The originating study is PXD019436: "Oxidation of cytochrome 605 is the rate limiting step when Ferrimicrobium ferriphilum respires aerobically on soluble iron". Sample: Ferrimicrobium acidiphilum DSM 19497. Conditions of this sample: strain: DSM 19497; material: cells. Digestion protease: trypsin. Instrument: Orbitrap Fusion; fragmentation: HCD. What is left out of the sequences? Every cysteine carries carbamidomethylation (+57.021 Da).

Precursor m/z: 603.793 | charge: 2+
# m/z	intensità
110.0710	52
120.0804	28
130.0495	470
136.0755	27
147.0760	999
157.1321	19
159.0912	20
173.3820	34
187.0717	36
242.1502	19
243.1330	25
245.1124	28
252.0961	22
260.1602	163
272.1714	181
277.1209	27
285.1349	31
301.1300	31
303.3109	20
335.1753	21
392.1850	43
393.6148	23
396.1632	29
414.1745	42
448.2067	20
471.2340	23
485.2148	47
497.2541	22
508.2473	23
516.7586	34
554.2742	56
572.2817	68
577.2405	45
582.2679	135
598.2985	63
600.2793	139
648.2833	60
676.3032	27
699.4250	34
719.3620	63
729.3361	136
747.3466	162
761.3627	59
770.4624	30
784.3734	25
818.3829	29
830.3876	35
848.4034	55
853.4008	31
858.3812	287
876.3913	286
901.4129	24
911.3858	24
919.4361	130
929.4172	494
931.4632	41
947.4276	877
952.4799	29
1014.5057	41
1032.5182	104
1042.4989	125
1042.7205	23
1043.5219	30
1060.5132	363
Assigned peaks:
  147.0760 y(1) +Q
  260.1602 y(2) +L
  187.0717 b(2) +EG
  600.2793 b(5) +LYH
  747.3466 b(6) +F
  876.3913 b(7) +E
  947.4276 b(8) +A
  1060.5132 b(9) +L
  130.0495 y(1)-NH3
  242.1502 y(2)-H2O
  243.1330 y(2)-NH3
  582.2679 b(5)-H2O
  729.3361 b(6)-H2O
  858.3812 b(7)-H2O
  929.4172 b(8)-H2O
  1042.4989 b(9)-H2O
  572.2817 a(5)
  919.4361 a(8)
  1032.5182 a(9)
  277.1209 FE internal
  285.1349 HF internal
  301.1300 YH internal
  471.2340 GLYH internal
  485.2148 HFEA internal
  577.2405 YHFE internal
  110.0710 imm(H)
  120.0804 imm(F)
  136.0755 imm(Y)
Leading candidate: EGLYHFEALQ
Assignment confidence: high, 99%
Modified residues: none; Chemical formula: C56H79N13O17; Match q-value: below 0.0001; Protein match: Hydroxyacylglutathione hydrolase (gloB2, A0A0D8FVA7); Observed mass: 1205.571 Da; Order not shown by the fragments: E1-G2, L3-H5